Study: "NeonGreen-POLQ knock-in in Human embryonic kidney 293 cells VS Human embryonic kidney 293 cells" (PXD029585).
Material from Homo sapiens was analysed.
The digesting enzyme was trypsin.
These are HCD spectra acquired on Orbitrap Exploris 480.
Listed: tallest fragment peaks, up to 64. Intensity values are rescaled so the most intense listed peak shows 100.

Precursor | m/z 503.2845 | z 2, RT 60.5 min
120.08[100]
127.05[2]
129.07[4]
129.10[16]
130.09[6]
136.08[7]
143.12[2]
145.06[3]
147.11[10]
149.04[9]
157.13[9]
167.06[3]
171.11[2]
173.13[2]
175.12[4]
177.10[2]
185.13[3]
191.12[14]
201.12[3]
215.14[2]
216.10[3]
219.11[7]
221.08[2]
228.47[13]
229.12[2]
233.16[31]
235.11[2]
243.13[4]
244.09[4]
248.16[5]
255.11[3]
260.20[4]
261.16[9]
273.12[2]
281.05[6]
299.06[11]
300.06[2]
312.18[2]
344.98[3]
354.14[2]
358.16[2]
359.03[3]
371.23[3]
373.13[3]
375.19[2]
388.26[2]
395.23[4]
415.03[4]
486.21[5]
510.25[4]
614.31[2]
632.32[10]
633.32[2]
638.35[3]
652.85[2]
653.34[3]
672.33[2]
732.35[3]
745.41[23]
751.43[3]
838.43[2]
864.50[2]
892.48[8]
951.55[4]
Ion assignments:
147.11: y1
260.20: y2
388.26: y3
632.32: y5
745.41: y6
892.48: y7
261.16: b2
129.10: y1-H2O
130.09: y1-NH3
371.23: y3-NH3
614.31: y5-H2O
233.16: a2
215.14: internal-LE-CO
216.10: internal-DQ-CO
243.13: internal-LE
244.09: internal-DQ
373.13: internal-EDQ
120.08: immonium F
Candidates: {"LFLEDQLK": "99%"}
PTMs: none
Theoretical neutral mass: 1004.5542 Da
Error: +0.2 ppm
Intensity explained: 57%
Cleavages seen: 6 of 7
Protein match: Nesprin-2 (SYNE2, Q8WXH0)
Location: 2911-2918
Observed mass: 1004.554 Da
Probable co-eluting peptide: FAIGSQVSEHSIIKDFTK (4+, m/z 502.52): b2 219.11, y2 248.16, y3 395.23, y4 510.25, y5 638.35, y6 751.43, y8 951.55